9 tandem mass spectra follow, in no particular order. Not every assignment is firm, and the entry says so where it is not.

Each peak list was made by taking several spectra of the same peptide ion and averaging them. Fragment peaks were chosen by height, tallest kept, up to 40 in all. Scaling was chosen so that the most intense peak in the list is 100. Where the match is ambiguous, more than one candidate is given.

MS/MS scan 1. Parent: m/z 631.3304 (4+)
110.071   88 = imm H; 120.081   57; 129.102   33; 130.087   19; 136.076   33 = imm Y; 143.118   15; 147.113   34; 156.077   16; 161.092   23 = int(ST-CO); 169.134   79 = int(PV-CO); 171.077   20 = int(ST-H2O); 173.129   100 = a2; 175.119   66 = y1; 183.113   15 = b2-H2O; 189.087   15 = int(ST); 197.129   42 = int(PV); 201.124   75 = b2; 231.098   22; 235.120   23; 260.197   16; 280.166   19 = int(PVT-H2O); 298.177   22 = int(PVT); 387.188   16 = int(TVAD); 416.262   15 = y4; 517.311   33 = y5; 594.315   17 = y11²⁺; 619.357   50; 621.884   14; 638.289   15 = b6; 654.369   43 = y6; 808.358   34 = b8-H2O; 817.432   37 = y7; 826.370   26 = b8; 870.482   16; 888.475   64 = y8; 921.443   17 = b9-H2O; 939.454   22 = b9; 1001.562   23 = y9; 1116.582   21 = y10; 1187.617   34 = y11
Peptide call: TVQGHDSTLPVTVADIAYHTAAVR 99%
PTMs: none; Elemental formula: C110H176N32O36; Calculated monoisotopic mass: 2521.2925 Da; Species: Escherichia coli; Order not shown by the fragments: T1-V2, Q3-D6, S7-T8, P10-V13, A21-V23

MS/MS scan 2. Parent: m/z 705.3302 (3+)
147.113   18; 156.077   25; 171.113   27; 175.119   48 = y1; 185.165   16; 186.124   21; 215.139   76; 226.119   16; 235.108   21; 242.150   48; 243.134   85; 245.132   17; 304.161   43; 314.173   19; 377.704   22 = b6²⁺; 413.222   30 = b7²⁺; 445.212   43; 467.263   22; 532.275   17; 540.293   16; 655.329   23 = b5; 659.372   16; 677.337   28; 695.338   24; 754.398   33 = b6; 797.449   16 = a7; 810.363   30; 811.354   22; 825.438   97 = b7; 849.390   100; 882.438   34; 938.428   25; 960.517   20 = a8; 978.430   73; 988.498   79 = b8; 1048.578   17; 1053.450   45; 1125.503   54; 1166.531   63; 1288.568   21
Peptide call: TWRPNVAYFEGDN(deam)EMKR 75% or TWRPN(deam)VAYFEGDNEMKR 15%
The site of the modification is ambiguous.
Species: Escherichia coli

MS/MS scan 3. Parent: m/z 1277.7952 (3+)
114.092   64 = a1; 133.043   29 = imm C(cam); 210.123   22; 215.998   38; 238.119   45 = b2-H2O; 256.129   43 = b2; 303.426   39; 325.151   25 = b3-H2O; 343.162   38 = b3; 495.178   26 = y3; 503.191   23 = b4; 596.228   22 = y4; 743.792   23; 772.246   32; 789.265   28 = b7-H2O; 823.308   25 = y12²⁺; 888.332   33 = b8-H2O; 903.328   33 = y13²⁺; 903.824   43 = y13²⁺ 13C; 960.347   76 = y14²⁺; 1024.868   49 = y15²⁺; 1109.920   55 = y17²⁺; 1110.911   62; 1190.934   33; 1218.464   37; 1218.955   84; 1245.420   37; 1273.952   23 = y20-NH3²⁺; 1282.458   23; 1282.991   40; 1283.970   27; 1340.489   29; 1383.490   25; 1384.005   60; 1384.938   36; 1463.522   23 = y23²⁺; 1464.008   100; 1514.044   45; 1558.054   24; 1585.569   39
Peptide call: (ac)-VNSC(cam)C(cam)GSVC(cam)SDQGC(cam)GLENC(cam)C(cam)RPSC(cam)C(cam)QTTC(cam)C(cam)R 90%
PTMs: acetylation on the N-terminus, carbamidomethylation on C4, carbamidomethylation on C5, carbamidomethylation on C9, carbamidomethylation on C14, carbamidomethylation on C19, carbamidomethylation on C20, carbamidomethylation on C24, carbamidomethylation on C25, carbamidomethylation on C29 and carbamidomethylation on C30; Elemental formula: C138H227N51O57S10; Calculated monoisotopic mass: 3830.3639 Da; Order not shown by the fragments: V1-N2, C5-V8, C9-C14, G15-L16, C20-T27, C29-R31

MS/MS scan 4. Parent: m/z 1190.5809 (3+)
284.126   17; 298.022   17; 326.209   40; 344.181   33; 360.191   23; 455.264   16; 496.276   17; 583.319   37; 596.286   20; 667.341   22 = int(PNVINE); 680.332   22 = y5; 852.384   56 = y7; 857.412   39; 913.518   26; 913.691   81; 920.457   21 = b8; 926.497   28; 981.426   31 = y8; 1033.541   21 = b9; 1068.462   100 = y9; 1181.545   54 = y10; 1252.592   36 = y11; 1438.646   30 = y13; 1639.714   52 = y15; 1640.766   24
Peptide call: VFAEYPNVINEIIN(deam)LSLSNGEALSEGDQTFER 40% or VFAEYPNVIN(deam)EIINLSLSNGEALSEGDQTFER 30% or VFAEYPNVINEIINLSLSN(deam)GEALSEGDQTFER 15%
The site of the modification is ambiguous.

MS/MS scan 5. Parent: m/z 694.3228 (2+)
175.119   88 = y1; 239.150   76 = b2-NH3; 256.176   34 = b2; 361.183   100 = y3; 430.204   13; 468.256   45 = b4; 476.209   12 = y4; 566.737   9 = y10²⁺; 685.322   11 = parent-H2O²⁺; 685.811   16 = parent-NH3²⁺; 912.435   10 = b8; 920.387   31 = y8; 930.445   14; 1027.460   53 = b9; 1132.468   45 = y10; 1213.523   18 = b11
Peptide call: VRPDMAQNN(deam)ADR 90%
PTMs: deamidation on N9; Elemental formula: C54H90N20O21S; Calculated monoisotopic mass: 1386.6310 Da; Species: Escherichia coli; Order not shown by the fragments: V1-R2, P3-D4, M5-N8, A10-D11

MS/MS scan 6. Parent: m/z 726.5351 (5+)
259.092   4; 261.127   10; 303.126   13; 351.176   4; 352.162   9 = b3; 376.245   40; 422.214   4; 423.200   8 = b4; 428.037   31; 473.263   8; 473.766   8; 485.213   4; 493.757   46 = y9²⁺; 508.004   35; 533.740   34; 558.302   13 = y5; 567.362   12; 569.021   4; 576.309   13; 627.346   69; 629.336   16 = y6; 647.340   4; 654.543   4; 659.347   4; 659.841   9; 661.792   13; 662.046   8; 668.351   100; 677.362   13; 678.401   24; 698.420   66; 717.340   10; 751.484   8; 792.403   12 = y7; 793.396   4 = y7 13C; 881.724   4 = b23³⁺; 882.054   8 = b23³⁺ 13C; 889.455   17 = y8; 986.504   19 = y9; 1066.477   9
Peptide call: VN(deam)HAPANAQEHEAARPSPQHQY(ph)QPPYASAQPR 30% or VNHAPAN(deam)AQEHEAARPSPQHQY(ph)QPPYASAQPR 25% or something else 45%
The site of the modification is ambiguous.

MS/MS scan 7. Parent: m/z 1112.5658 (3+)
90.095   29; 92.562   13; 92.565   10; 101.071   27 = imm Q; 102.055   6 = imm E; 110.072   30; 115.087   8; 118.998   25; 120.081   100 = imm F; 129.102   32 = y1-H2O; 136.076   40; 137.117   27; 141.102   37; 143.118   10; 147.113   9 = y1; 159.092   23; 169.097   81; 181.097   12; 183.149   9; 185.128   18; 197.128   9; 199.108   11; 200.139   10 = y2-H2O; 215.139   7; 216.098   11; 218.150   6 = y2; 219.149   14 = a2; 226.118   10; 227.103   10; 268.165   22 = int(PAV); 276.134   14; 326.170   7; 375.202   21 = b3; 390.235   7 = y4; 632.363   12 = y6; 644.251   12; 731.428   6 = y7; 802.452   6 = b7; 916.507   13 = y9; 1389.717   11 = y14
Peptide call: VFQVAKEN(deam)NFALPAVN(deam)CVGTDSINAVLETAAK 30% or VFQVAKENN(deam)FALPAVN(deam)CVGTDSINAVLETAAK 30% or VFQVAKEN(deam)N(deam)FALPAVNCVGTDSINAVLETAAK 25%
The site of the modification is ambiguous.
Species: Escherichia coli

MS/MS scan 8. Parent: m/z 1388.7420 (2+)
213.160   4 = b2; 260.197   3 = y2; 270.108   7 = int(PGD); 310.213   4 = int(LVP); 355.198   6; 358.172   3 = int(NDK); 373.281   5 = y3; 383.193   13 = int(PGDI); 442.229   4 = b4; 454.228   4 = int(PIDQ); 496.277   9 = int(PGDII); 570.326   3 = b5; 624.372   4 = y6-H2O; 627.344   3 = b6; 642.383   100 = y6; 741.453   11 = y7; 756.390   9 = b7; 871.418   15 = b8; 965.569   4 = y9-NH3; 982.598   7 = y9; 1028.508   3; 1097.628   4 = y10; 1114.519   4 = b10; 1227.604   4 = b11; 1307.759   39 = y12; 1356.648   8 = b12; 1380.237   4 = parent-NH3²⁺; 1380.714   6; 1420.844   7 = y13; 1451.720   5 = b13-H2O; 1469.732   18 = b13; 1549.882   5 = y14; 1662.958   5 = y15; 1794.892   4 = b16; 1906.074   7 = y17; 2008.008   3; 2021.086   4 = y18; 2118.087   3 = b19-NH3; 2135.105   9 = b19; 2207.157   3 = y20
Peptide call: VINDKGEN(deam)GWLEIPIDQLVPGDIIK 99%
PTMs: deamidation on N8; Elemental formula: C126H202N30O40; Calculated monoisotopic mass: 2775.4695 Da; Species: Escherichia coli; Order not shown by the fragments: V1-I2, N3-D4, G9-W10, P14-I15, Q17-L18, P20-D22, I24-K25

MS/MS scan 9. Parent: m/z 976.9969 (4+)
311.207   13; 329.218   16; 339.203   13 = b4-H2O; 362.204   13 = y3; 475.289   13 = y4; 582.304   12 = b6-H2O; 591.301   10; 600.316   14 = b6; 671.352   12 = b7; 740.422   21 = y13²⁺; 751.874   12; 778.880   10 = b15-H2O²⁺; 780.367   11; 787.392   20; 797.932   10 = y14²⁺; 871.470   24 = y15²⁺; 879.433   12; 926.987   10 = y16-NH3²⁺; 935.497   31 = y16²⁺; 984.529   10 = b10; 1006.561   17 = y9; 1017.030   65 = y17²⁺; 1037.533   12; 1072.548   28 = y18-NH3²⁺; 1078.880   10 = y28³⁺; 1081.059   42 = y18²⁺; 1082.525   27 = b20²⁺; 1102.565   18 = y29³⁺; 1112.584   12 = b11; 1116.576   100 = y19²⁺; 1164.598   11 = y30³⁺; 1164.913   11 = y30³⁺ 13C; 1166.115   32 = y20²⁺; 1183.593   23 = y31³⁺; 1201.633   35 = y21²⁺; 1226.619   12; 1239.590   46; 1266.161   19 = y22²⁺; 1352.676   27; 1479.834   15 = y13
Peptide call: VGSLGWANKAQN(deam)FEAVAQYQFDFGLRPSLAYLQSK 98%
PTMs: deamidation on N12; Elemental formula: C180H266N46O52; Calculated monoisotopic mass: 3903.9584 Da; Species: Escherichia coli; Order not shown by the fragments: V1-L4, N8-A10, N12-F13, F23-R26, P27-Y31, Q33-K35

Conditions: The analysed material came from Escherichia coli. Dissociation method: HCD.